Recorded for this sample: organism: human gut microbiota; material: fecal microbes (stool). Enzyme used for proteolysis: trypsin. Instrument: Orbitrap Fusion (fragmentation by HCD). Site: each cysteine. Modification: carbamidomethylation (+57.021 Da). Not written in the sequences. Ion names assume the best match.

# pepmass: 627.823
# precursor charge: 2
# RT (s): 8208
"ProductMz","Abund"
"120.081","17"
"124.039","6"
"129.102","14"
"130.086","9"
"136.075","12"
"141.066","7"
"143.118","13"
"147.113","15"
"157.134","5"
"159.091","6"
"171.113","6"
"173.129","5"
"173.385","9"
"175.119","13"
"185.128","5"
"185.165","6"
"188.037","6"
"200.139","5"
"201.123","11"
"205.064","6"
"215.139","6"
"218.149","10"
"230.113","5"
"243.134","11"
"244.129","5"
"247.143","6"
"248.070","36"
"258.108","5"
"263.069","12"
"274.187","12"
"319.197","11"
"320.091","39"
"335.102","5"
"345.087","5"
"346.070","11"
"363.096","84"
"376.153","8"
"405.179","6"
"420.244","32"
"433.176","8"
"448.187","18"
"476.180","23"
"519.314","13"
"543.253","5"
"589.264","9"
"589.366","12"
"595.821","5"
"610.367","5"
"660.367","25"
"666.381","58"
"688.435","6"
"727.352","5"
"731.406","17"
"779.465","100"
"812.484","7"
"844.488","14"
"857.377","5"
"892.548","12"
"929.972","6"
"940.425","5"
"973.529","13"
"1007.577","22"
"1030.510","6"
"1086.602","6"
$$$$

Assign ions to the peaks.
y1 +K at 147.113; y2 +A at 218.149; y3 +T at 319.197; y4 +T at 420.244; y5 +V at 519.314; y6 +F at 666.381; y7 +I at 779.465; y8 +I at 892.548; y9 +D at 1007.577; b2 +(+43.01)-GM(+15.99) at 248.070; b3 +D at 363.096; b4 +I at 476.180; b5 +I at 589.264; y1-H2O at 129.102; y1-NH3 at 130.086; y2-H2O at 200.139; y2-NH3 at 201.123; b3-H2O at 345.087; a3 at 335.102; a4 at 448.187; parent-CH4SO++ at 595.821; FV internal at 247.143; M(+15.99)D internal at 263.069; M(+15.99)DI internal at 376.153; immonium F at 120.081

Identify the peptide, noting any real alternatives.
(+43.01)-GM(+15.99)DIIFVTTAK, high

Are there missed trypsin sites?
No missed cleavages.

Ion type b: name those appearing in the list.
b2, b3, b4 and b5.